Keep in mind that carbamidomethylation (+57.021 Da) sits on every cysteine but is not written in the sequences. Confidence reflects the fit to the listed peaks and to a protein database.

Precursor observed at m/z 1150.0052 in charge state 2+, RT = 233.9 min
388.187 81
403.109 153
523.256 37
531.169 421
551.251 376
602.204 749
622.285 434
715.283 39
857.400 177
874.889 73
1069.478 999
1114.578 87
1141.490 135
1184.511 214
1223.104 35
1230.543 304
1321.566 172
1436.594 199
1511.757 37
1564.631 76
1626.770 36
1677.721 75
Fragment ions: y6 = 857.400, y8 = 1069.478, y9 = 1184.511, y10 = 1321.566, y11 = 1436.594, y13 = 1677.721, y14^2+ = 874.889, b3 = 388.187, b4 = 551.251, b5 = 622.285, b10 = 1230.543, a4 = 523.256, p-NH3^2+ = 1141.490
Proposed peptides: {"[Gln->pyro-Glu]-QLYYALQDHDPDFQEMFR": "high"}
Molecular formula: C105H143N25O32S
Bonds covered: 8 of 17
From protein: endopeptidase La (PP_0680, Q88Q18)
Residues: 425-442
Stretches of unproven order: Q1-Y3, L6-Q7, P11-D12, F13-R18

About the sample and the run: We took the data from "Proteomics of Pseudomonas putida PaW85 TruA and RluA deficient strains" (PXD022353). The sample was prepared from Pseudomonas putida KT2440. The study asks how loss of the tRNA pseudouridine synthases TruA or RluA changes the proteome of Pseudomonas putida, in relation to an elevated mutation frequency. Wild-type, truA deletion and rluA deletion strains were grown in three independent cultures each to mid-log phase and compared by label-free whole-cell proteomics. Sample details: strain: PaW85 (KT2440 isogenic); material: whole cells; genotype: rluA deletion; medium: M9 glucose + casamino acids; time: mid-log phase. The proteins were cleaved with trypsin. Measured on LTQ Orbitrap XL.